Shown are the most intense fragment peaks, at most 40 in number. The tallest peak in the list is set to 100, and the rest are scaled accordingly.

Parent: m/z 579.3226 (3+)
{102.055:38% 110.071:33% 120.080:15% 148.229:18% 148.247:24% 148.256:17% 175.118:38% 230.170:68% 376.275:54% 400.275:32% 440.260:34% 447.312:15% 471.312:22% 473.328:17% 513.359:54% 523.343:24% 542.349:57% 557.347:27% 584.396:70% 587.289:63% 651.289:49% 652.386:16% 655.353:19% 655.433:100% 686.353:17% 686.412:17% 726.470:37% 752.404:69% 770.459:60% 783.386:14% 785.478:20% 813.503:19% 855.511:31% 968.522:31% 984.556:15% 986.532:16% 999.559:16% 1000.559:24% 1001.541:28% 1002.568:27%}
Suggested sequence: [TMT6plex]-LQALAEEPSQPPAR
Match probability: 0.99
Chemical formula: C73[13C]4H127N20[15N]O24; Calculated mass: 1734.9467 Da; Precursor mass error: -0.4 ppm; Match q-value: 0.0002; Precursor neutral mass: 1734.946 Da; Residues whose order the peaks leave open: L1-Q2, S9-Q10, P11-A13
Annotation:
m/z 175.118: y1
m/z 440.260: y4
m/z 655.353: y6
m/z 752.404: y7
m/z 471.312: b2
m/z 542.349: b3
m/z 655.433: b4
m/z 726.470: b5
m/z 855.511: b6
m/z 984.556: b7
m/z 102.055: imm(E)
m/z 230.170: intact tag
Likely interfering peptide: [TMT6plex]-GILAADESVGTM[Oxidation]GNR (3+, m/z 579.30): b2 400.275, b3 513.359, b4 584.396, y6 651.289, b6 770.459, b8 986.532

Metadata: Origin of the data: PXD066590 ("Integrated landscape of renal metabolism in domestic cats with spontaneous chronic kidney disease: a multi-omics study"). Sample: Felis catus. Conditions of this sample: material: kidney cortex. Peptides were produced with trypsin as the protease. The mass spectrometer was Orbitrap Fusion Lumos.